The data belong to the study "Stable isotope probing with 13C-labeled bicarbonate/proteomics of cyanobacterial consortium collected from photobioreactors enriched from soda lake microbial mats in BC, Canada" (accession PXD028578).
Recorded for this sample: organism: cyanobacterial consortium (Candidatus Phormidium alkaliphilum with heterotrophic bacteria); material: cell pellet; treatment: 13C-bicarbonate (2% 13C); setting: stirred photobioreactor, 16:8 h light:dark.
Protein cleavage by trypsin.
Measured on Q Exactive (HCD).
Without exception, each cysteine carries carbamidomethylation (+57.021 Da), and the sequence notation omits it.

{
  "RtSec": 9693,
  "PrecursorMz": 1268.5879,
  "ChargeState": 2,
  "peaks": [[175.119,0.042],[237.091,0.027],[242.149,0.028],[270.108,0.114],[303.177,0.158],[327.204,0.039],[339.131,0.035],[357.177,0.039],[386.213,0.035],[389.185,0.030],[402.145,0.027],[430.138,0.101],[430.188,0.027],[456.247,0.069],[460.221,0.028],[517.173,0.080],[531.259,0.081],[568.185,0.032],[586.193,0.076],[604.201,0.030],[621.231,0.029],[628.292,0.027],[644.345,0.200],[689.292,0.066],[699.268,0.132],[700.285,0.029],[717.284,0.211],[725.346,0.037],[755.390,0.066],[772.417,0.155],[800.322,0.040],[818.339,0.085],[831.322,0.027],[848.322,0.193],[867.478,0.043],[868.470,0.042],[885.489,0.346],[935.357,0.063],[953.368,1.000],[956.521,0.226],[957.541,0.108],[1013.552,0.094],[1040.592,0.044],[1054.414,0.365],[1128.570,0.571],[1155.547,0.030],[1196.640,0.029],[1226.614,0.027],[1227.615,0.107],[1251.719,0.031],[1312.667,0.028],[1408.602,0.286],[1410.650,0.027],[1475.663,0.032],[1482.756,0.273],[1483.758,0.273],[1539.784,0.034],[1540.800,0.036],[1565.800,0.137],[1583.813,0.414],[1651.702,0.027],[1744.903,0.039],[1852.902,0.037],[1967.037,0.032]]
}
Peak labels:
y2+ 237.091
y9+ 953.368
y10+ 1054.414
y14+ 1408.602
y17+ 1651.702
b3+ 389.185
b4+ 460.221
b5+ 531.259
b6+ 644.345
b7+ 772.417
b8+ 885.489
b9+ 956.521
b10+ 1013.552
b11+ 1128.570
b13+ 1312.667
b15+ 1482.756
b16+ 1583.813
b19+ 1852.902
y9-H2O+ 935.357
b7-NH3+ 755.390
b8-H2O+ 867.478
b8-NH3+ 868.470
b16-H2O+ 1565.800
int(LQ) 242.149
int(GDP) 270.108
int(IAGD) 357.177
int(PGDC) 430.138
int(PSGIT) 456.247
int(PGDCS) 517.173
int(PGDCSS) 604.201
b15+ isotope 1483.758
Top hit: MKEAALQIAGDPSGITPGDCSSLMS 99%
Modified residues: only the fixed ones
Calculated monoisotopic mass: 2535.1655 Da
Precursor error: -1.7 ppm
Intensity explained: 73%
Bonds covered: 14 of 24
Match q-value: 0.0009
Neutral mass: 2535.161 Da
Order not fixed by the main ion series: M1-E3, P12-S13, G14-I15, P17-D19, C20-L23, M24-S25